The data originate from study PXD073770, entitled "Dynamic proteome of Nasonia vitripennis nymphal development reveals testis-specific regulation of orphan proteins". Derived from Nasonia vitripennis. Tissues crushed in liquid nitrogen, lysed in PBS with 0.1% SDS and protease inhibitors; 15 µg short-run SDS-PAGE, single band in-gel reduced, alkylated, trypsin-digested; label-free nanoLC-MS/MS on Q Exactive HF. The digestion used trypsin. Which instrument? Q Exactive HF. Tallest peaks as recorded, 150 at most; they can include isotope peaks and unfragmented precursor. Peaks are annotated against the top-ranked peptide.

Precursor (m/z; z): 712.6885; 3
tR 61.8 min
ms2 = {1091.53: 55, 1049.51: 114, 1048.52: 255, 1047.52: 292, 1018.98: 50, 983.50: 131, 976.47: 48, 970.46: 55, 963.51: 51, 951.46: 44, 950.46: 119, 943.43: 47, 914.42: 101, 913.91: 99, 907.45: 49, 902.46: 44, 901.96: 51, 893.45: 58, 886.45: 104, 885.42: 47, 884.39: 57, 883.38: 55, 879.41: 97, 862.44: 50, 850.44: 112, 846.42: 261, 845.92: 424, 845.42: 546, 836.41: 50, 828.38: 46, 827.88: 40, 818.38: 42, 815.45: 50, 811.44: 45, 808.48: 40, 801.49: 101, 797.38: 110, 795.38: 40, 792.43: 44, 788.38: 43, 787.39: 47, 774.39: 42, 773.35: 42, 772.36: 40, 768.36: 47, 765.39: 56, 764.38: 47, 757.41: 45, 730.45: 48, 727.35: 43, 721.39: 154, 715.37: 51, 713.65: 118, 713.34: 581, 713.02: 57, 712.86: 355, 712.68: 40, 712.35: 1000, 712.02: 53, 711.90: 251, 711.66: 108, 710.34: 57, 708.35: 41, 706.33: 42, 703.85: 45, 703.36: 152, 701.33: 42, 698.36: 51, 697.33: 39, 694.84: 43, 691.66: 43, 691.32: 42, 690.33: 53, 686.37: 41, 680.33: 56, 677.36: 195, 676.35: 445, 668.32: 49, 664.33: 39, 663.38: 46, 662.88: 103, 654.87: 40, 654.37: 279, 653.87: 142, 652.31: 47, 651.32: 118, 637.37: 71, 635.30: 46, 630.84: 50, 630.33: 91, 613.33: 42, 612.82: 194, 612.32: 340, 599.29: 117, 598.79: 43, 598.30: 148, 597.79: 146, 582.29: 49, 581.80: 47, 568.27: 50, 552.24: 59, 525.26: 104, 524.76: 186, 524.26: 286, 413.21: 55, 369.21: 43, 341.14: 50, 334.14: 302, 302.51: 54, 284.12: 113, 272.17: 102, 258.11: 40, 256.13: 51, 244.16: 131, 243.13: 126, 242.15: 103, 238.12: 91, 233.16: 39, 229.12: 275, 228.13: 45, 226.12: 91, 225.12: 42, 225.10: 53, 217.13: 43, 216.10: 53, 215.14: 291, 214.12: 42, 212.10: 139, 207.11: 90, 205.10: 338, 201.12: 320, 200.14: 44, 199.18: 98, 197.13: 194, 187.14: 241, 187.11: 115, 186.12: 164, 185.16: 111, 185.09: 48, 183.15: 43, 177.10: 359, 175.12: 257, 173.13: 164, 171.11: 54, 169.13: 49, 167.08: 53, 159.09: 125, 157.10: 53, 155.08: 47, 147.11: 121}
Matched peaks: 147.11 y1+ +K | 413.21 y3+ +HE | 207.11 y3++ | 698.36 y5+ +VW | 811.44 y6+ +L | 845.42 y15++ | 901.96 y16++ +I | 205.10 b2+ +GF | 334.14 b3+ +E | 862.44 b16++ | 788.38 y14-NH3++ | 836.41 y15-H2O++ | 893.45 y16-NH3++ | 177.10 a2+ | 159.09 imm W | 845.92 y15++ M+1 | 902.46 y16++ M+1
Ranked matches:
- GFEIPNEGSSGHLLVWHEK - fairly confident, 90%
Chemical formula: C97H142N26O29
Intensity explained: 16%
Cleavages seen: 7 of 18
Residues whose order the peaks leave open: G1-F2, P5-L13, V15-W16, H17-E18